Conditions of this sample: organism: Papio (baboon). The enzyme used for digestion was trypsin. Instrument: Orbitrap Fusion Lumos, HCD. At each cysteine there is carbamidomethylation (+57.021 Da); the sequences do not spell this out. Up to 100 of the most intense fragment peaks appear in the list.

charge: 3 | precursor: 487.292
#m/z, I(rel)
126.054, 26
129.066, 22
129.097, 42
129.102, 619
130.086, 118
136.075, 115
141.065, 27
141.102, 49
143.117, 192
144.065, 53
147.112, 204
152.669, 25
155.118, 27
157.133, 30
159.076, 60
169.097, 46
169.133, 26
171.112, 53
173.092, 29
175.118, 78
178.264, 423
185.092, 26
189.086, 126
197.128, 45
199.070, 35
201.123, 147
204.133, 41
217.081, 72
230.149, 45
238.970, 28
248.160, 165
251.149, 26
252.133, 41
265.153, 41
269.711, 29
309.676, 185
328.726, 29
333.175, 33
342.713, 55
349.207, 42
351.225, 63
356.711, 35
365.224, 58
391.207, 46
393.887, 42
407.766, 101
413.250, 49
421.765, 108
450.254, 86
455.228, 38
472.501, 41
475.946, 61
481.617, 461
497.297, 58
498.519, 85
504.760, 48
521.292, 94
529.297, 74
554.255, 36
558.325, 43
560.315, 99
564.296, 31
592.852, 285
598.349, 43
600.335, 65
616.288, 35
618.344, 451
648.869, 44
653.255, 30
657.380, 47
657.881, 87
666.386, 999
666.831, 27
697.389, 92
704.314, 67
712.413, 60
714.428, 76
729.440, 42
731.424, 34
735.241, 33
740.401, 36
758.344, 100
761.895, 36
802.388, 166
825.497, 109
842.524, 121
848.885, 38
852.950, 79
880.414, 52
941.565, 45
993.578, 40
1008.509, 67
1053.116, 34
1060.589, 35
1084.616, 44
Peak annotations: 129.102 is y1-H2O+, 130.086 is y1-NH3+, 141.102 is internal-PA-CO, 147.112 is y1+, 169.097 is internal-PA, 173.092 is internal-AT, 230.149 is y2-H2O+, 248.160 is y2+, 251.149 is b4-H2O++, 309.676 is y6++, 349.207 is y3+, 356.711 is b6-NH3++, 365.224 is b6++, 391.207 is internal-FSR, 413.250 is b7-NH3++, 421.765 is b7++, 450.254 is y4+, 481.617 is precursor-NH3+++, 497.297 is b9-NH3++, 521.292 is y5+, 592.852 is y11++, 598.349 is b5-H2O+, 600.335 is y6-H2O+, 618.344 is y6+, 648.869 is b12-NH3++, 657.380 is b12++, 666.386 is y12++, 712.413 is b6-NH3+, 729.440 is b6+, 731.424 is y7+, 825.497 is b7-NH3+, 842.524 is b7+, 941.565 is y9+, 993.578 is b9-NH3+
ID: KFSRPLLPATTTK
How sure: 0.99
Molecular formula: C67H114N18O18
Matched intensity: 56%
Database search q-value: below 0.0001